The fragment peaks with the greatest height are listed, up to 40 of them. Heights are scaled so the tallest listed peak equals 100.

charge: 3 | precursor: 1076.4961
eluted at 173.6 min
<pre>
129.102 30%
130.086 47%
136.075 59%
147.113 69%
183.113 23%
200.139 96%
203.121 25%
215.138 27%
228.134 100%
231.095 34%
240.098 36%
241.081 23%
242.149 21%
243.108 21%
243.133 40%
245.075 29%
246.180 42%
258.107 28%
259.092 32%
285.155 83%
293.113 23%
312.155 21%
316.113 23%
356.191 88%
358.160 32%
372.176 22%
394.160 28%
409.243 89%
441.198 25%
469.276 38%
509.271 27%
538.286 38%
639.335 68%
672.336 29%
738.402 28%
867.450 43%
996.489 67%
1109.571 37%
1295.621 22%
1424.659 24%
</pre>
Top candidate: NIGALGYEEDENQQELEDALEEVTEYVK
Confidence: 0.99
Lower-ranked matches: none
Chemical formula: C138H211N33O56
Intensity explained: 92%
Organism: Proteus mirabilis
Observed mass: 3226.466 Da
What each peak is: y(1) (147.11) | y(2) (246.18) | y(3) (409.24) | y(4) (538.29) | y(5) (639.34) | y(6) (738.40) | y(7) (867.45) | y(8) (996.49) | y(9) (1109.57) | y(11) (1295.62) | y(12) (1424.66) | b(2) (228.13) | b(3) (285.16) | b(4) (356.19) | b(5) (469.28) | y(1)-H2O (129.10) | y(1)-NH3 (130.09) | b(6)-NH3 (509.27) | b(7)-NH3 (672.34) | a(2) (200.14) | int(EL-CO) (215.14) | int(QE-H2O) (240.10) | int(EE-H2O) (241.08) | int(IGA) (242.15) | int(NQ) (243.11) | int(EL) (243.13) | int(ED) (245.08) | int(QE) (258.11) | int(EE) (259.09) | int(YE) (293.11) | int(EDA) (316.11) | int(LED) (358.16) | int(ELE) (372.18) | int(TEY) (394.16) | immonium Y (136.08)

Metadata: The study covers Candida albicans and Proteus mirabilis HI4320. Sample details: strain: HI4320; medium: KBM cell culture medium; treatment: none (unconditioned medium); time: 5 h. Digested with trypsin. Acquisition instrument: Q Exactive HF.